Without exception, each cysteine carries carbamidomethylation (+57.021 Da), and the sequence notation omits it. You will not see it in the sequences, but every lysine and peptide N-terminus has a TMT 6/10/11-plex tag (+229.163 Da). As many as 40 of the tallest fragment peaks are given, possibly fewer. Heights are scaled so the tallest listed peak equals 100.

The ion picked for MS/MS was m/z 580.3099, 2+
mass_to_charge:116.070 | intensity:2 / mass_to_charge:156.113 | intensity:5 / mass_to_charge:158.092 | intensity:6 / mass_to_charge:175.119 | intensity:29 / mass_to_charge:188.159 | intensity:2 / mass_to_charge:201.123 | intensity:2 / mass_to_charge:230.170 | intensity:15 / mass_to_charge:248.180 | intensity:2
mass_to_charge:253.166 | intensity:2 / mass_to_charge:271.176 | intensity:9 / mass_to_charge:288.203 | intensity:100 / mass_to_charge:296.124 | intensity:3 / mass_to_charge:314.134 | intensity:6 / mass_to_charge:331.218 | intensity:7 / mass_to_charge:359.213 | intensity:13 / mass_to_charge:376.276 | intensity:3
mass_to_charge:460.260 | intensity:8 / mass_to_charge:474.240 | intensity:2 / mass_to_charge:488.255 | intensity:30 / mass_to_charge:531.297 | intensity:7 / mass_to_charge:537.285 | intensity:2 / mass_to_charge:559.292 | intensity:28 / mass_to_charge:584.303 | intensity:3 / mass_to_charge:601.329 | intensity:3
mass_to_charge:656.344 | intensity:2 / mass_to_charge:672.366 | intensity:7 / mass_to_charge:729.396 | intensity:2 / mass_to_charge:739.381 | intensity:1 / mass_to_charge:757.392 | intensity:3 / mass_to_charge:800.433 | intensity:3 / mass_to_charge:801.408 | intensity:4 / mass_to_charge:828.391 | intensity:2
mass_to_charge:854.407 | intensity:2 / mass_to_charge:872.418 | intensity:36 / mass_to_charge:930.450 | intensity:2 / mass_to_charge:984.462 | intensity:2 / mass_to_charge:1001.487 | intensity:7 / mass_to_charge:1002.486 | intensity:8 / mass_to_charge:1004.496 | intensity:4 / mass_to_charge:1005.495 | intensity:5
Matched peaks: 288.203 y2+; 872.418 b6+; 488.255 b2+; 175.119 y1+; 559.292 b3+; 230.170 tag ion; 359.213 b1+; 271.176 y2-NH3+; 460.260 a2+; 672.366 y6+; 531.297 a3+; 331.218 a1+; 158.092 y1-NH3+; 314.134 internal PTD; 801.408 y7+; 757.392 b5+; 601.329 y5+; 584.303 y5-NH3+; 296.124 internal PTD-H2O; 854.407 b6-H2O+; 656.344 b4+; 729.396 a5+; 739.381 b5-H2O+
Possible sequences:
1. EEAPTDLR, probability 99%
Modifications: only the fixed ones; Precursor mass error: -2.7 ppm; Matched intensity: 86%; Backbone bonds with an ion: 7 of 7; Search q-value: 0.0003; Organism: Homo sapiens; Precursor neutral mass: 1158.605 Da

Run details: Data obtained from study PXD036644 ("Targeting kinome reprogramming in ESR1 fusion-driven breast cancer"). The study's record names Homo sapiens and Mus musculus. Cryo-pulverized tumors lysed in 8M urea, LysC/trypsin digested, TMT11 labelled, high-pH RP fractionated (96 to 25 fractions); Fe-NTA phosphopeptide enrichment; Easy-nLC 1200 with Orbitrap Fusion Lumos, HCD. The digestion used trypsin. Tandem mass spectra were obtained by HCD.